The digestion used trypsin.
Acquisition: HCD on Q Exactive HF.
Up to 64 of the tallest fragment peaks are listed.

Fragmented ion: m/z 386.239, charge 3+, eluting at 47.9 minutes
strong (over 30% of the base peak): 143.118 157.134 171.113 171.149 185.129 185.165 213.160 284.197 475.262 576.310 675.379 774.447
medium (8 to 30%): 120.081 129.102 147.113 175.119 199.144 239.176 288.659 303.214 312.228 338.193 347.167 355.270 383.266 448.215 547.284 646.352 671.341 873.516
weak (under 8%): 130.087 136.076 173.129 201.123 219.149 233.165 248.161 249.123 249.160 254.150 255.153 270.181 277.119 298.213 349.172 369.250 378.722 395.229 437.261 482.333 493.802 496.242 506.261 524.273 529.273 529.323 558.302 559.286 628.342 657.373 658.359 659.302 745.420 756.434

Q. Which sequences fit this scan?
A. AVLVKDDLRK, probability 0.99

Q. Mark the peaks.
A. 147.113 is y1, 303.214 is y2, 646.352 is y5, 774.447 is y6, 873.516 is y7, 437.261 is y7^2+, 493.802 is y8^2+, 171.113 is b2, 284.197 is b3, 383.266 is b4, 129.102 is y1-H2O, 130.087 is y1-NH3, 628.342 is y5-H2O, 756.434 is y6-H2O, 378.722 is y6-H2O^2+, 143.118 is a2, 355.270 is a4, 312.228 is internal VLV

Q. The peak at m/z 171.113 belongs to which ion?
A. m/z 171.113 = b2; the first 2 residues (AV), charge 1+.

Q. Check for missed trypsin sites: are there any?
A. Missed cleavages: 2; C-terminal to K5 and R9.

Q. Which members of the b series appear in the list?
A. b2, b3 and b4.